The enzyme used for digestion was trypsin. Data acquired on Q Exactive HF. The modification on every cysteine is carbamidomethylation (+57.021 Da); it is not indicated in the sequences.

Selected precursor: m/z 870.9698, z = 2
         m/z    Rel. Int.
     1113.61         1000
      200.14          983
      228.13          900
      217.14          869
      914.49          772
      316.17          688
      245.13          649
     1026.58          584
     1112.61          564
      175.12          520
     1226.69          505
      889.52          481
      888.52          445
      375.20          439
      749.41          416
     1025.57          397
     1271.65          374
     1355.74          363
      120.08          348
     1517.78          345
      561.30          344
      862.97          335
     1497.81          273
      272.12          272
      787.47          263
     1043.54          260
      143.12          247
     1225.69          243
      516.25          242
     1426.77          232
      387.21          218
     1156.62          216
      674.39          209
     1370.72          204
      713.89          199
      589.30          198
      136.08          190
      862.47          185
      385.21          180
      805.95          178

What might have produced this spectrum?
MLAAELSHTLLSLGER, confident

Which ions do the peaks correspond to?
175.12 y1, 217.14 a2, 245.13 b2, 272.12 int(AAE), 316.17 b3, 385.21 int(LAAE), 387.21 b4, 516.25 b5, 561.30 y5, 674.39 y6, 787.47 y7, 888.52 y8, 889.52 y8 13C, 1025.57 y9, 1112.61 y10, 1225.69 y11

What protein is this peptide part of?
Myosin light chain alkali (A0A9E7YV02, Locusta migratoria), residues 101 to 116.

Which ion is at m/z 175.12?
m/z 175.12 is assigned as y1, that is, the last residue (R), charge 1+.